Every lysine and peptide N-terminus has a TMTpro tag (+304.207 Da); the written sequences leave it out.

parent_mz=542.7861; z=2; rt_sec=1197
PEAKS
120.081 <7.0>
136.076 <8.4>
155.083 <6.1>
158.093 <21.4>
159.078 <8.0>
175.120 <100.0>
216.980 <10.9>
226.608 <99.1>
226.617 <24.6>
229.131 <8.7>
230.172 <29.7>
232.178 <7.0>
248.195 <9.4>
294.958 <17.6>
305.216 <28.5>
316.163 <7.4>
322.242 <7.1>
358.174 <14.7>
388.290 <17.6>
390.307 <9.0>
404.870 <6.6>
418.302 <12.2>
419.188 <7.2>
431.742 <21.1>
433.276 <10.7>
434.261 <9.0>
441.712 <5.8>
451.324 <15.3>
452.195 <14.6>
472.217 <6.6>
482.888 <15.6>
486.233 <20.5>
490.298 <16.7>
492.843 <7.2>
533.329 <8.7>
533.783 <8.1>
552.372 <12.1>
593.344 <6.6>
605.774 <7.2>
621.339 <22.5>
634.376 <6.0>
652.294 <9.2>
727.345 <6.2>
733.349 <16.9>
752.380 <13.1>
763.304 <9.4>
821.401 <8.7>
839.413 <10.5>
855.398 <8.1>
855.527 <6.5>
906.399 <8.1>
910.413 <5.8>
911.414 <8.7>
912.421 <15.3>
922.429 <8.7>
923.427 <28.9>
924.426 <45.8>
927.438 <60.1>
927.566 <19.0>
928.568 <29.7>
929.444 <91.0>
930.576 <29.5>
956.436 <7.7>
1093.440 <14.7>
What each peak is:
175.12  y1 +R
652.29  y6
433.28  b1 +Q
490.30  b2 +G
621.34  b3 +M
752.38  b4 +M
839.41  b5 +S
158.09  y1-NH3
229.13  y2-NH3
316.16  y3-NH3
821.40  b5-H2O
593.34  a3
533.78  precursor-H2O++
305.22  cleaved tag
Putative peptide: QGMMSAR
Est. probability: 0.99
Runners-up: -
PTMs: only the fixed ones
Formula: C37[13C]7H78N12[15N]2O13S2
Error: +8.0 ppm
Bond coverage: 6 of 6
Protein match: E3 ubiquitin-protein ligase UBR5 (Ubr5, Q80TP3)
Order taken from the database: none

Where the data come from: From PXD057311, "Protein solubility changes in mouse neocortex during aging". Organism(s): Mus musculus. Recorded for this sample: run type: fraction series; material: neocortex; fraction: basic pH fraction 64. Enzymatic digestion was performed using trypsin. Instrument: Orbitrap Exploris 480, HCD.